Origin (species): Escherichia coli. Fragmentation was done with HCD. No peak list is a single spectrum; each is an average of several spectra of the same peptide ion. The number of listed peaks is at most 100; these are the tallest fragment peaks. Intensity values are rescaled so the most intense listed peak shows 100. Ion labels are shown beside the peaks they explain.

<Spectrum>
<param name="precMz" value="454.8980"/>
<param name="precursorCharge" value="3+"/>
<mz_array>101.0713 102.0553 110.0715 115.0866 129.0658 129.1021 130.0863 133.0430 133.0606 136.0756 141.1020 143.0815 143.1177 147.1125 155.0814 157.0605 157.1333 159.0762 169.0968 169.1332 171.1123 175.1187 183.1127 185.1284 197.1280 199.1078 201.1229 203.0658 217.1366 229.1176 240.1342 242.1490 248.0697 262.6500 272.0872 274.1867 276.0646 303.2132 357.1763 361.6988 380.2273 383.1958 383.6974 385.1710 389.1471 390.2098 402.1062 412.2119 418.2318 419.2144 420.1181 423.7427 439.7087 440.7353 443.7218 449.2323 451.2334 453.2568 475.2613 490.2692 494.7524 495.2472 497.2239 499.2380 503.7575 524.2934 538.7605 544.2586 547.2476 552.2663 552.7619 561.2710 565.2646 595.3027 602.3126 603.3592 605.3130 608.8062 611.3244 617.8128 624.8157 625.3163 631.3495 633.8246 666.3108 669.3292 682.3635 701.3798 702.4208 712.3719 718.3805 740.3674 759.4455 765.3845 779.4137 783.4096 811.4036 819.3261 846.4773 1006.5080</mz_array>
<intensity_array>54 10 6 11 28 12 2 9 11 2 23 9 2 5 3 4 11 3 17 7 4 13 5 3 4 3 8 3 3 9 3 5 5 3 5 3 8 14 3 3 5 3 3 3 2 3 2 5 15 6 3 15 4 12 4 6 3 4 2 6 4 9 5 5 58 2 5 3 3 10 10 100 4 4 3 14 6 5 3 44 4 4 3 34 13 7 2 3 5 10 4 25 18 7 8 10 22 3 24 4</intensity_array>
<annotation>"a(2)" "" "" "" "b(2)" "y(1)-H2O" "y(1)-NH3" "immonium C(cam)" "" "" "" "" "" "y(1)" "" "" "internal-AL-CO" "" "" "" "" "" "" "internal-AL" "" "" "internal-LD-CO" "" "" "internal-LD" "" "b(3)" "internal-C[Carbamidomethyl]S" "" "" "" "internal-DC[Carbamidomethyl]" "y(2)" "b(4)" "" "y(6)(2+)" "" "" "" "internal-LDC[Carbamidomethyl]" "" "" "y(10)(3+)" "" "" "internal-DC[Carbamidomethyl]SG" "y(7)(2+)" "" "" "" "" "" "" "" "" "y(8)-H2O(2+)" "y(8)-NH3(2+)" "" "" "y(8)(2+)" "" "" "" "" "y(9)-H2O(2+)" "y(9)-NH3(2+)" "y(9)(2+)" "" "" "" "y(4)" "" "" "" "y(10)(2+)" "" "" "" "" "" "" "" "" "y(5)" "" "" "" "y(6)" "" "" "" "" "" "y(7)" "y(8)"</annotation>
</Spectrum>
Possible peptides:
* GALDC[Carbamidomethyl]SGVK[Carbamidomethyl]DRK (confidence 60%)
* GALDC[Carbamidomethyl]SGVKD[Carbamidomethyl]RK (confidence 35%)
The site of the modification is ambiguous.
Protein: Small ribosomal subunit protein uS12 (rpsL, P0A7S3)